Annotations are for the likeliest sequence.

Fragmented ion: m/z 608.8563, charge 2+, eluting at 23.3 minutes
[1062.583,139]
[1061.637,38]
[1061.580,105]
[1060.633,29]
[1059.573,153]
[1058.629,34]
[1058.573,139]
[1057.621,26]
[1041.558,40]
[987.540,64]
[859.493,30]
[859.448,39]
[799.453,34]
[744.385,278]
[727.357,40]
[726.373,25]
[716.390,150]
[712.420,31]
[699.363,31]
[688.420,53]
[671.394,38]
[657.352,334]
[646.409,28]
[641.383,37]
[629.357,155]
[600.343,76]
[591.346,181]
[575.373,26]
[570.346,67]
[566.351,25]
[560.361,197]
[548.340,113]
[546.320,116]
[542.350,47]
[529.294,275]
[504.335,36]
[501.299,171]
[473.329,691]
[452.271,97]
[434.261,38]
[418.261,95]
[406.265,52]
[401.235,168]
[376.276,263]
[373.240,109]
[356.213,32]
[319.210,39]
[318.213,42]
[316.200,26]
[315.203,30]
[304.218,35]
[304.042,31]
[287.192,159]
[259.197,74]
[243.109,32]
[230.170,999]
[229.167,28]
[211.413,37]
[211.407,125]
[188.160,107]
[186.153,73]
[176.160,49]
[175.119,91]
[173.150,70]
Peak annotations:
230.170 → intact tag
473.329 → y2
657.352 → b4
744.385 → b5
529.294 → b3
376.276 → y1
560.361 → y3
501.299 → a3
401.235 → b2
287.192 → b1
629.357 → a4
716.390 → a5
373.240 → a2
600.343 → p-NH3^2
259.197 → a1
688.420 → y4
542.350 → y3-H2O
727.357 → b5-NH3
671.394 → y4-NH3
799.453 → y5-NH3
243.109 → internal-NQ
726.373 → b5-H2O
Candidates:
1. [TMT6plex]-GNQQSPK[TMT6plex] (confidence 0.99)
Theoretical neutral mass: 1215.6977 Da | Error: +0.3 ppm | Share of listed intensity explained: 62% | Cleavages seen: 6 of 6 | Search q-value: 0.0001

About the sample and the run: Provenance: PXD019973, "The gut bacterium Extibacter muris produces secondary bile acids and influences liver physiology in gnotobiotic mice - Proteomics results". Origin (species): Mus musculus. Sample conditions: material: liver. Peptides were produced with trypsin as the protease. The experiment used Q Exactive HF as its mass spectrometer.